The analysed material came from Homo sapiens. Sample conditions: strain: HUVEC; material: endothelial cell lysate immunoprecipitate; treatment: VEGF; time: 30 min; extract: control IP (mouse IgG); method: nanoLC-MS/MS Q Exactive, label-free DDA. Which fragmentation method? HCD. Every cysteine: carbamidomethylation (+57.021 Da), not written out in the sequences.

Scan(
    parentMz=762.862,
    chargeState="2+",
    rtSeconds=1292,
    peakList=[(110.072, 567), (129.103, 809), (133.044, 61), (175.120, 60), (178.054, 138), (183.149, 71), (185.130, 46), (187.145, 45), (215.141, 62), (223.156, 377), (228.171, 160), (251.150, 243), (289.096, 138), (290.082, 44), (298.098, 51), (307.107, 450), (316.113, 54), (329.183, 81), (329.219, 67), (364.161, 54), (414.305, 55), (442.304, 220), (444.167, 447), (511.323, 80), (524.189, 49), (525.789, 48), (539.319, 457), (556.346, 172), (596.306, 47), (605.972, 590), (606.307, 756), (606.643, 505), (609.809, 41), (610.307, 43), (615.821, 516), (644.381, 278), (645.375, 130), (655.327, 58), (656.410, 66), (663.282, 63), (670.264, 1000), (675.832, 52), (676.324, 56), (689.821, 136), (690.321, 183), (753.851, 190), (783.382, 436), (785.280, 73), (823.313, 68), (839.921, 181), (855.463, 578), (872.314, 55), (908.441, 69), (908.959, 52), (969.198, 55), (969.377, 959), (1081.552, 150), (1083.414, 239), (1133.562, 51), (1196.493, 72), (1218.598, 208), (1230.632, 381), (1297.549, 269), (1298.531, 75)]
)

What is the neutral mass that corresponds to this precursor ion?
M = (m/z − 1.00728) × 2 = 1523.709 Da.

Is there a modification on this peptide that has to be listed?
No, nothing to report.

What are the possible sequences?
KVTLNPSDPEHCQ (0.99)

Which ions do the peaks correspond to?
110.072: Imm-H, 133.044: Imm-C(cam), 187.145: int(TL-CO), 215.141: int(TL), 228.171: b2, 289.096: y2-H2O, 290.082: y2-NH3, 298.098: int(HC), 307.107: y2, 329.183: int(TLN), 329.219: b3, 364.161: int(PEH), 414.305: a4, 442.304: b4, 444.167: y3, 524.189: int(PEHC), 539.319: b5-NH3, 556.346: b5, 609.809: b11(2+), 610.307: b11(2+) 13C, 670.264: y5, 689.821: b12(2+), 690.321: b12(2+) 13C, 753.851: precursor-H2O(2+), 785.280: y6, 855.463: b8, 872.314: y7, 969.377: y8, 1081.552: b10, 1083.414: y9, 1196.493: y10, 1218.598: b11, 1297.549: y11